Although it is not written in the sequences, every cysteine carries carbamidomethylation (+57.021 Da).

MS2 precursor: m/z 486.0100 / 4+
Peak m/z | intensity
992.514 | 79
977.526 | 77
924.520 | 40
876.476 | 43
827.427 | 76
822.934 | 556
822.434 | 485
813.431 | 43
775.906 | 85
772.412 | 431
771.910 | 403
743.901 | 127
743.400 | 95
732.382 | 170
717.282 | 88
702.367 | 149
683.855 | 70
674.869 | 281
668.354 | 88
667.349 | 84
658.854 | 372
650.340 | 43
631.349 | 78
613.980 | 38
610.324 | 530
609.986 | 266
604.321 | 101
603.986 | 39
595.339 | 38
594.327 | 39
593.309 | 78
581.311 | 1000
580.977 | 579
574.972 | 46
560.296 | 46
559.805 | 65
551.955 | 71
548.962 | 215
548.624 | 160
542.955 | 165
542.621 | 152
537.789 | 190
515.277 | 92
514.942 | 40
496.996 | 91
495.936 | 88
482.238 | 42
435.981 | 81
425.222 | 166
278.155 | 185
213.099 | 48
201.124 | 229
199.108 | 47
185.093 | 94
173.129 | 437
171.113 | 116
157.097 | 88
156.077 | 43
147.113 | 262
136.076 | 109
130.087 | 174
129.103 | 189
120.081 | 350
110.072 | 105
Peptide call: ISPTGHSLRPLDLEFMK [high, 90%]
Molecular formula: C87H141N23O25S
Monoisotopic mass: 1940.0190 Da
Mass error: -4.2 ppm
Matched intensity: 76%
Bonds covered: 12 of 16
Fragment annotation: 147.11 (y(1)), 278.16 (y(2)), 425.22 (y(3)), 667.35 (y(5)), 992.51 (y(8)), 631.35 (y(10)++), 674.87 (y(11)++), 743.40 (y(12)++), 495.94 (y(12)+++), 771.91 (y(13)++), 514.94 (y(13)+++), 822.43 (y(14)++), 548.62 (y(14)+++), 580.98 (y(15)+++), 435.98 (y(15)++++), 609.99 (y(16)+++), 201.12 (b(2)), 593.31 (b(6)), 129.10 (y(1)-H2O), 130.09 (y(1)-NH3), 813.43 (y(14)-H2O++), 515.28 (b(10)-NH3++), 173.13 (a(2)), 157.10 (int SP-CO), 171.11 (int PT-CO), 185.09 (int SP), 199.11 (int PT), 110.07 (imm H), 120.08 (imm F), 548.96 (y(14)+++ iso1), 581.31 (y(15)+++ iso1), 610.32 (y(16)+++ iso1), 743.90 (y(12)++ iso1), 772.41 (y(13)++ iso1), 822.93 (y(14)++ iso1)

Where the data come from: Sample: Homo sapiens. The experiment used HCD for fragmentation.